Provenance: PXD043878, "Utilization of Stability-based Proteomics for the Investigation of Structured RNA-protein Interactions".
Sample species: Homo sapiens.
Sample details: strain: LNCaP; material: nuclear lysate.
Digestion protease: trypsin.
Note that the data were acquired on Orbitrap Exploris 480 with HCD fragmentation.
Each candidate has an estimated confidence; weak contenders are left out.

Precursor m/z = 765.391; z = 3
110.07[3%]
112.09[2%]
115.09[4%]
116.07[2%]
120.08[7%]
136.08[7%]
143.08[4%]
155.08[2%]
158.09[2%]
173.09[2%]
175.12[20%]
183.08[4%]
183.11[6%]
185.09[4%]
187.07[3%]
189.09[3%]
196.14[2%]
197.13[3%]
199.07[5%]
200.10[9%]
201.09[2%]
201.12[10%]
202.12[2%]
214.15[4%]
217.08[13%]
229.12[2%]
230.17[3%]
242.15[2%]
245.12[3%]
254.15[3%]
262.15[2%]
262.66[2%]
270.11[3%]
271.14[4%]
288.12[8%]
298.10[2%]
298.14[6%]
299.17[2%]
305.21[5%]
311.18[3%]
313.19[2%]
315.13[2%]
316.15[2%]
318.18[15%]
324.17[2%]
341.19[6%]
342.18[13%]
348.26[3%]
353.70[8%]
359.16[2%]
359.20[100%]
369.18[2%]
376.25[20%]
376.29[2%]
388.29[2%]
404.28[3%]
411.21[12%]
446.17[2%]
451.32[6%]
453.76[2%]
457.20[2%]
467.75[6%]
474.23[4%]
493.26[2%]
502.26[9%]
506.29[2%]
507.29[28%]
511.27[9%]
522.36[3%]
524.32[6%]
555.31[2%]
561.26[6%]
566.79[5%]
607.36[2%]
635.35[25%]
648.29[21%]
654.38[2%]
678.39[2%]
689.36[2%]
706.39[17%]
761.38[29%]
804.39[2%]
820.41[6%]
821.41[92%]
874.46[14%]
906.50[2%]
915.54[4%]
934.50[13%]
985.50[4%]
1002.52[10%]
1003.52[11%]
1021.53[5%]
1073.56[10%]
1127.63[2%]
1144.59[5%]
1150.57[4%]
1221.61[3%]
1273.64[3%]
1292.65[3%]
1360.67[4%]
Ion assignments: 175.12 -> y1, 262.15 -> y2, 359.20 -> y3, 474.23 -> y4, 561.26 -> y5, 648.29 -> y6, 761.38 -> y7, 874.46 -> y8, 1002.52 -> y9, 1073.56 -> y10, 1144.59 -> y11, 1273.64 -> y12, 1360.67 -> y13, 376.25 -> b1, 507.29 -> b2, 635.35 -> b3, 706.39 -> b4, 821.41 -> b5, 934.50 -> b6, 1021.53 -> b7, 1150.57 -> b8, 1221.61 -> b9, 1292.65 -> b10, 158.09 -> y1-17, 245.12 -> y2-17, 341.19 -> y3-18, 342.18 -> y3-17, 457.20 -> y4-17, 985.50 -> y9-17, 689.36 -> b4-17, 804.39 -> b5-17, 1003.52 -> b7-18, 348.26 -> a1, 607.36 -> a3, 678.39 -> a4, 906.50 -> a6, 115.09 -> int(AA-28), 143.08 -> int(AA), 173.09 -> int(Q[Deamidated]A-28), 183.11 -> int(IS-18), 185.09 -> int(PS), 187.07 -> int(AD), 189.09 -> int(SQ[Deamidated]-28), 199.07 -> int(SQ[Deamidated]-18), 200.10 -> int(QA), 201.09 -> int(Q[Deamidated]A), 201.12 -> int(IS), 214.15 -> int(QI-28), 217.08 -> int(SQ[Deamidated]), 229.12 -> int(DI), 242.15 -> int(QI), 270.11 -> int(SQ[Deamidated]A-18), 271.14 -> int(AAQ), 288.12 -> int(SQ[Deamidated]A), 298.14 -> int(DIS-18), 313.19 -> int(AQI), 315.13 -> int(QAD), 316.15 -> int(DIS), 359.16 -> int(SQ[Deamidated]AA), 446.17 -> int(MQAD), 112.09 -> immonium R-17, 305.21 -> whole tag
ID: [TMTpro]-AMQADISQ[Deamidated]AAQILSSDPSR - confident, 99%
Formula: C89[13C]7H161N25[15N]2O35S; Theoretical neutral mass: 2293.1545 Da; Stretches of unproven order: none